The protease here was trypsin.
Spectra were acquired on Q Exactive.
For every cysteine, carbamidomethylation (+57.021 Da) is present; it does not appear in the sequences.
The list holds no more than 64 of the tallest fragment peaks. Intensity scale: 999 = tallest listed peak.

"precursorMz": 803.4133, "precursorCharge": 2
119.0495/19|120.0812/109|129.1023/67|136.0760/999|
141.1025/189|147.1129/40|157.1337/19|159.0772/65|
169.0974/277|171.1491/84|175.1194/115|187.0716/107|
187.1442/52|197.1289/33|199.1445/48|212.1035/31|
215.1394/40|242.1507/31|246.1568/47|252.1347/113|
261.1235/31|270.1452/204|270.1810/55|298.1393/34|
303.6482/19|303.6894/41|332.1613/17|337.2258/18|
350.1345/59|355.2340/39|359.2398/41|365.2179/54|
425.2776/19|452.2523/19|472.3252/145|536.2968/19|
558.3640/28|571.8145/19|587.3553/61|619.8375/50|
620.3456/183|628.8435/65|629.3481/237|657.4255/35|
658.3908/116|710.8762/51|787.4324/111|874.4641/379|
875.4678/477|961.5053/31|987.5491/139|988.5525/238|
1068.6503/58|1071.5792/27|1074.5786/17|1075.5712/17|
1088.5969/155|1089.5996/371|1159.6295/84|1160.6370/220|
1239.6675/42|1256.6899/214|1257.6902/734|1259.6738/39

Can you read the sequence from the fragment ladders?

A neutral mass of 1604.812 Da follows from the precursor at m/z 803.4133 with charge 2+.

Starting from water plus a proton (19.018), the y series reads from the C-terminus:
y1 175.1194: +156.1016 = R
y2 246.1568: +71.0374 = A
y3 359.2398: +113.0830 = L/I
y4 472.3252: +113.0854 = L/I
y5 587.3553: +115.0301 = D
y6 658.3908: +71.0355 = A
y7 787.4324: +129.0416 = E
y8 874.4641: +87.0317 = S
y9 987.5491: +113.0850 = L/I
y10 1088.5969: +101.0478 = T
y11 1159.6295: +71.0326 = A
y12 1256.6899: +97.0604 = P
From the final y ion to the whole peptide (MH+): 349.13 = a gap consistent with W + Y

b ions in order from the N-terminus, measured from a proton (1.007):
b? 187.0716: +186.0643 = a gap consistent with W, or A + D, or E + G
b? 350.1345: +163.0629 = Y

Result: [186.0643 Da]YPATLSEADLLAR, incomplete where a mass is shown. I and L are not distinguished.

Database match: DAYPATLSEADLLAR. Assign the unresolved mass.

DA accounts for the 186.0643 gap (calc. 186.064).
Its calculated mass is 1604.805 Da, and the precursor gives 1604.812.

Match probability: 0.99
Explained peaks: y1 175.1194, y2 246.1568, y3 359.2398, y4 472.3252, y5 587.3553, y6 658.3908, y7 787.4324, y8 874.4641, y9 987.5491, y10 1088.5969, y11 1159.6295, y12 1256.6899, y12^2+ 628.8435, b2 187.0716, b3 350.1345, y10-NH3 1071.5792, y12-NH3 1239.6675, y12-H2O^2+ 619.8375, a2 159.0772, internal PA-CO 141.1025, internal PA 169.0974, internal TL-CO 187.1442, internal TL-H2O 197.1289, internal TL 215.1394, internal PAT-H2O 252.1347, internal YP 261.1235, internal PAT 270.1452, internal AYP 332.1613, Imm-Y 136.0760